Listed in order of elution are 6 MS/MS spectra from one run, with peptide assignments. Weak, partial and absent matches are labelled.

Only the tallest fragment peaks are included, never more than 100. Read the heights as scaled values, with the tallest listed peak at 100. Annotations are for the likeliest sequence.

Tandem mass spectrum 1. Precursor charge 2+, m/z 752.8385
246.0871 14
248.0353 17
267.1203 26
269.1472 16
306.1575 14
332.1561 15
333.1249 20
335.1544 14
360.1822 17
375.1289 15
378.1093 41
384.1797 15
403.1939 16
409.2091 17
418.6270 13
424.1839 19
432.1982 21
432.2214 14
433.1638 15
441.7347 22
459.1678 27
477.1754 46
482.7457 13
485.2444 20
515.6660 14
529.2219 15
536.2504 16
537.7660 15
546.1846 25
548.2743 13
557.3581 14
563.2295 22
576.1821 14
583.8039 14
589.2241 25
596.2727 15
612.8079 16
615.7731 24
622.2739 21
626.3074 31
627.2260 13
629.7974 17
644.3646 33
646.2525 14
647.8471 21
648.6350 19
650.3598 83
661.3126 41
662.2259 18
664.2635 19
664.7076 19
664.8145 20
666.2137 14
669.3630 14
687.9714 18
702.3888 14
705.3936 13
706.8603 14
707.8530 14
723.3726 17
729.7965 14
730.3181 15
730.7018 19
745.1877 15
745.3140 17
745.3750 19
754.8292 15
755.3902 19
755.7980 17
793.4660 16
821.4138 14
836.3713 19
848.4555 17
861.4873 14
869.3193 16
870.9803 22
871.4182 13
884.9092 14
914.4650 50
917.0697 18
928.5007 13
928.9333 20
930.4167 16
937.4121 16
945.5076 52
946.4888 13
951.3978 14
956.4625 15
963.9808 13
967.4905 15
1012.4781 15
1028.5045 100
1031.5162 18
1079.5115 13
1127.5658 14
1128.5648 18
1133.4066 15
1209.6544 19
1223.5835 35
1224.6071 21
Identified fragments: 1028.5045 [y8], 650.3598 [y5], 914.4650 [y7], 477.1754 [b4], 378.1093 [b3], 459.1678 [b4-H2O], 1128.5648 [y9 13C], 629.7974 [y10++], 409.2091 [y3], 1127.5658 [y9], 951.3978 [b8-NH3]
Peptide call: MDMVNYTIQSFR
Reliability: about even

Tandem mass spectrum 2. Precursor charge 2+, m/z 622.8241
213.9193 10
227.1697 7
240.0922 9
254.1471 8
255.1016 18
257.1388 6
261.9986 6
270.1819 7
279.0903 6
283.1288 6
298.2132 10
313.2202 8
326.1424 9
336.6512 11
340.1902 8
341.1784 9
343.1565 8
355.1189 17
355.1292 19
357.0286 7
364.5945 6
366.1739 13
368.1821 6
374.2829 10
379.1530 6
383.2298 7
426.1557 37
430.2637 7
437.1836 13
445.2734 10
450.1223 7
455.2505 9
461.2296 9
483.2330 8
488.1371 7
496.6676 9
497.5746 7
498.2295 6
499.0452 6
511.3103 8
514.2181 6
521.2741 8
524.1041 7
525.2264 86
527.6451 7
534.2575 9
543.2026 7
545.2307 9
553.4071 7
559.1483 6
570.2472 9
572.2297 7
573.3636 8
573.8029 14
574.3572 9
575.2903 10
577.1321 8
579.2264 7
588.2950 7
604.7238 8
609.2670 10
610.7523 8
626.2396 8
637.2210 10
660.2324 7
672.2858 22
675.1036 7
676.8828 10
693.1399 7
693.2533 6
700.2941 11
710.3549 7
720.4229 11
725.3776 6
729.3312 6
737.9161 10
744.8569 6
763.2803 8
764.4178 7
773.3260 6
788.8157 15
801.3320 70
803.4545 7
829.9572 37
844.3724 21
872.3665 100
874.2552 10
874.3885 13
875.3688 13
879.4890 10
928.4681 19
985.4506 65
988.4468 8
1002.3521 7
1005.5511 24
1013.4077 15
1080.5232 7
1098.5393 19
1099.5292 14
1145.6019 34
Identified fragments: none
Peptide call: no peptide assigned

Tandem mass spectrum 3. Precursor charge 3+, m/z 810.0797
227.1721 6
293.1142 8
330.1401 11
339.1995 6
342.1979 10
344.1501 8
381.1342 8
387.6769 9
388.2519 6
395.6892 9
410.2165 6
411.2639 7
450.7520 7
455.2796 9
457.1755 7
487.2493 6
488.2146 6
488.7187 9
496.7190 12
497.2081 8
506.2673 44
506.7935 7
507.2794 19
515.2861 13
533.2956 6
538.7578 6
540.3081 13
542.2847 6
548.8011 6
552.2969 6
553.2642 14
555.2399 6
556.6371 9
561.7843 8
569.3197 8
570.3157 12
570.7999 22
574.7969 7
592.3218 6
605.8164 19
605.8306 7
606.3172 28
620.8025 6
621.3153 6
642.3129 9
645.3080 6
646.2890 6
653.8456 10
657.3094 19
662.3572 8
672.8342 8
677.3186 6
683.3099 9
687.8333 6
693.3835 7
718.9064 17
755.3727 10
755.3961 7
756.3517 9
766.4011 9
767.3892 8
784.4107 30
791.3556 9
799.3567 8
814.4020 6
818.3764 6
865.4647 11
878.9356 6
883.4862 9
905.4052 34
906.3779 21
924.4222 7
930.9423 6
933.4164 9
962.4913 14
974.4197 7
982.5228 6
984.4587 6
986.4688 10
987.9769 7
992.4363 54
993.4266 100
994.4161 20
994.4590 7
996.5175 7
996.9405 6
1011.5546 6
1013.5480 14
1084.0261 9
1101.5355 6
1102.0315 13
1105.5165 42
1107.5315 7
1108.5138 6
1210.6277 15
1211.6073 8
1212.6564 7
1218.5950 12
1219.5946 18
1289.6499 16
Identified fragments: 992.4363 [y9], 506.2673 [y4], 1105.5165 [y10], 905.4052 [y8], 784.4107 [b7], 1219.5946 [y11 13C], 1289.6499 [y12], 1210.6277 [b11], 553.2642 [y10++], 1102.0315 [y20++ 13C], 1218.5950 [y11], 496.7190 [y9++], 330.1401 [int. NSQ], 865.4647 [b8-H2O], 342.1979 [b3], 395.6892 [y7++], 455.2796 [b4], 766.4011 [b7-H2O], 883.4862 [b8], 767.3892 [b7-NH3], 569.3197 [b5], 974.4197 [y9-H2O], 227.1721 [b2], 814.4020 [y15-NH3++], 552.2969 [b5-NH3], 1101.5355 [y20++], 488.2146 [y9-NH3++], 1011.5546 [b9]
Peptide call: ILDINSQVQQALLSDT(-18.01)SNPAYR
Reliability: less likely
Other possibilities: ILDINSQVQQALLSD(-18.01)TSNPAYR (less likely); ILDINSQVQQALLSDTS(-18.01)NPAYR (less likely)
The doubt is over which residue is modified.

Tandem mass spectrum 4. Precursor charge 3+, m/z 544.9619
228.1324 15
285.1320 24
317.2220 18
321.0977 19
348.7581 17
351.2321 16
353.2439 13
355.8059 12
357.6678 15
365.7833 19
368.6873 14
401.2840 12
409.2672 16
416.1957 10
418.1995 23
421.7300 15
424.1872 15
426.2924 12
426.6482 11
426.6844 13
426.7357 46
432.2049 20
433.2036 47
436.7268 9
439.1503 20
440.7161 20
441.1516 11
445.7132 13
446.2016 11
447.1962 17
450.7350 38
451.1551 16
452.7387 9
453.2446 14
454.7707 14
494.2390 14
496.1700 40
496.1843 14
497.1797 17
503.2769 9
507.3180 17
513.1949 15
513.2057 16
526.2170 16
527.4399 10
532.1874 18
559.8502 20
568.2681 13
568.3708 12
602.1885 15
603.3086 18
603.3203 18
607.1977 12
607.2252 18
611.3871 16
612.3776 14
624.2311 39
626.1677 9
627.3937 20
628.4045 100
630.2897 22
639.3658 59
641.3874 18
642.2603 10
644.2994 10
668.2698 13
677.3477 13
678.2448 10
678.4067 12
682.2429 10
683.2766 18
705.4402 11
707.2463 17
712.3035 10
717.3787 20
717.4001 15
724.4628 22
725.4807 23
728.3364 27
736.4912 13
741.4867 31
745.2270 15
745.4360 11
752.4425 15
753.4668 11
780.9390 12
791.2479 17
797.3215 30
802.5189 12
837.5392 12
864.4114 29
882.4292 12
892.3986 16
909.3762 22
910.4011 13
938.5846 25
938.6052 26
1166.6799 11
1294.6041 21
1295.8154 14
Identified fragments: none
Peptide call: unidentified

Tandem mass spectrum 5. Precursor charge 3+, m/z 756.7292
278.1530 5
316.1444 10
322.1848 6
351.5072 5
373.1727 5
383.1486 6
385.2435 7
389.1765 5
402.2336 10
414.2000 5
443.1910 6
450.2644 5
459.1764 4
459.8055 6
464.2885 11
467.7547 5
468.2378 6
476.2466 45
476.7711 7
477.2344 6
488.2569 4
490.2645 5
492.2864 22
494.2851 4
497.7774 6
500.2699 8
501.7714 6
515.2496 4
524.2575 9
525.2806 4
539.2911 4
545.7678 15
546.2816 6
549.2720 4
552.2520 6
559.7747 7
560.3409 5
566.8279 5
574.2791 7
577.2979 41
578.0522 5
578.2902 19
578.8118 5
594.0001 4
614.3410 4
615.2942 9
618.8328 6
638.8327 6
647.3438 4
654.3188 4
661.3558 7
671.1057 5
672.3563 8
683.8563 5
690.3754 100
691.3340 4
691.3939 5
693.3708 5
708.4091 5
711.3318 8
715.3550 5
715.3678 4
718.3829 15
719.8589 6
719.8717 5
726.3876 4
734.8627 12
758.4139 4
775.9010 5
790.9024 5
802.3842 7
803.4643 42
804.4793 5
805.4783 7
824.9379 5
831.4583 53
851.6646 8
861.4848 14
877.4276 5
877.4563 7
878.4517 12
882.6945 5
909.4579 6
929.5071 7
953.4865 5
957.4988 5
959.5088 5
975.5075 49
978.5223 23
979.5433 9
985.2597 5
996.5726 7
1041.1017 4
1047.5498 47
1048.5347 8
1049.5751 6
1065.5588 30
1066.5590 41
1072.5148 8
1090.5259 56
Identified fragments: 690.3754 [y6], 1090.5259 [y10], 831.4583 [b8], 975.5075 [y9], 1047.5498 [b10-H2O], 476.2466 [y4], 803.4643 [y7], 577.2979 [y5], 1065.5588 [b10], 978.5223 [b9], 492.2864 [b5], 718.3829 [b7], 545.7678 [y10++], 316.1444 [int. SID], 402.2336 [y7++], 1072.5148 [y10-H2O], 672.3563 [y6-H2O], 574.2791 [int. PELFS], 322.1848 [int. ALH], 957.4988 [y17++], 775.9010 [y14++], 278.1530 [y2], 647.3438 [b12++], 488.2569 [y9++]
Peptide call: GIALHPELFSIDN(+0.98)GLLTPTMK
Reliability: almost certain
Modifications: deamidation on N13 | Explained intensity: 55% | Bond coverage: 13 of 20 | Order not shown by the fragments: G1-L4, P6-E7, N13-G14, P18-T19, M20-K21

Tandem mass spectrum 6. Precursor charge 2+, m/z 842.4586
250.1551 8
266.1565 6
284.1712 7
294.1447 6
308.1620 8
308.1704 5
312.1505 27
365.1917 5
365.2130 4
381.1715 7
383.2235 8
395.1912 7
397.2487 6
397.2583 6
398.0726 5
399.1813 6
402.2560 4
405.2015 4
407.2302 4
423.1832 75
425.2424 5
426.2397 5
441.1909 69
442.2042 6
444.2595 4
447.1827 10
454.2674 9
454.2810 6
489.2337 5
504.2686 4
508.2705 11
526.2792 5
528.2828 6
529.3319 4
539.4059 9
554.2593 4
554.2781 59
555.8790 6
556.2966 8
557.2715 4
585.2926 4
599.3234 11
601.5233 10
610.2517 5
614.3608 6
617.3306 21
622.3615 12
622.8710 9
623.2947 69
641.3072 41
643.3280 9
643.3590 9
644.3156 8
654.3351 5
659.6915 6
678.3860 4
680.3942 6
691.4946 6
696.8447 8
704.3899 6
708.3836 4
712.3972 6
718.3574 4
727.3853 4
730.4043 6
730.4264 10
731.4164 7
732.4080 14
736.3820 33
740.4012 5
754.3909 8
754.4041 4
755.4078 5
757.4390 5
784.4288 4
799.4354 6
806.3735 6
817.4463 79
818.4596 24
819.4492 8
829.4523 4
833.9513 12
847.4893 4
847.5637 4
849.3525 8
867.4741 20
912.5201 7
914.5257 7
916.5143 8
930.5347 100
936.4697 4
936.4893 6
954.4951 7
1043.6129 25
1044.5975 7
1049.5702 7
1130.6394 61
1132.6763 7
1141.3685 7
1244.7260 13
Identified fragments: 930.5347 [y8], 817.4463 [y7], 423.1832 [b4-H2O], 623.2947 [b6-H2O], 441.1909 [b4], 1130.6394 [y10], 554.2781 [b5], 641.3072 [b6], 736.3820 [b7-H2O], 312.1505 [b3], 1043.6129 [y9], 617.3306 [y5], 867.4741 [b8], 833.9513 [parent-NH3++], 622.3615 [y11++], 730.4264 [y6], 1049.5702 [b10-H2O], 954.4951 [b9], 284.1712 [y2], 912.5201 [y8-H2O], 266.1565 [y2-H2O], 936.4893 [b9-H2O], 730.4043 [y13++], 799.4354 [y7-H2O], 294.1447 [b3-H2O], 397.2583 [y3], 454.2810 [y4], 308.1704 [int. GIH], 526.2792 [a5], 678.3860 [y12-NH3++], 754.4041 [b7]
Peptide call: (-18.01)-ELSELSLLSLYGIHK
Reliability: more likely than not

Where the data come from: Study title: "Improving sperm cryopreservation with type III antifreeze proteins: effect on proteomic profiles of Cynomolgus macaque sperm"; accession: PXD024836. Recorded for this sample: organism: Macaca fascicularis; material: sperm. The digestion used trypsin. MS/MS acquired on timsTOF Pro.